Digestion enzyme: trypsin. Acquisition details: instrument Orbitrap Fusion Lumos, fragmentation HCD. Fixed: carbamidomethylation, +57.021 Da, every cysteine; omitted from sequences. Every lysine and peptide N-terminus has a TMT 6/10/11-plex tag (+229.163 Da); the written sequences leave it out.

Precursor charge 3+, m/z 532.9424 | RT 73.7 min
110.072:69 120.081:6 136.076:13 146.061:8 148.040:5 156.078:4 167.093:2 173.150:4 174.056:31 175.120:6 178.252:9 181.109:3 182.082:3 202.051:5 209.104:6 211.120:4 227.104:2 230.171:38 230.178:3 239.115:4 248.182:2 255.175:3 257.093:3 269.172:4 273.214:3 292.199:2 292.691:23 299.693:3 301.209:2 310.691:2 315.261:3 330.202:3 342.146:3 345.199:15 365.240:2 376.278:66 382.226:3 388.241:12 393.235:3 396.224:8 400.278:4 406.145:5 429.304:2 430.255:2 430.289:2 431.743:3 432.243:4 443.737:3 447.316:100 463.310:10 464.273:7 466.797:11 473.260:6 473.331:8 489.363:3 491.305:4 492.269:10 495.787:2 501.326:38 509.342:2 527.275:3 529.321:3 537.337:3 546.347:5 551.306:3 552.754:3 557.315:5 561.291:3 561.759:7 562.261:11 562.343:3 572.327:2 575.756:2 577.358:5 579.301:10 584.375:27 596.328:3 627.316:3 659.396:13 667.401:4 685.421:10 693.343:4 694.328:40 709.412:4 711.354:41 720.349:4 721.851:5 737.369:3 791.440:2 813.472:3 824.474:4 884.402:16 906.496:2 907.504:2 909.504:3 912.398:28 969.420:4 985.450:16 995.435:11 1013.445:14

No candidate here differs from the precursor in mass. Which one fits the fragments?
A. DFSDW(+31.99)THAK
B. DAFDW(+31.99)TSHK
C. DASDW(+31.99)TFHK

Pick A, DFSDW(+31.99)THAK.

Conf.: 90%
Annotation:
immonium H 110.07
immonium F 120.08
internal HA-CO 181.11
internal HA 209.10
internal TH-CO 211.12
tag ion 230.17
internal TH 239.12
y3(2+) 292.69
b1 345.20
y1 376.28
y2-H2O 429.30
y2-NH3 430.29
y5-NH3(2+) 443.74
y2 447.32
a2 464.27
b2 492.27
a3 551.31
b3-H2O 561.29
b7(2+) 575.76
b3 579.30
y3 584.38
y4 685.42
b4 694.33
a5 884.40
b5 912.40
a6 985.45
b6-H2O 995.44
b6 1013.45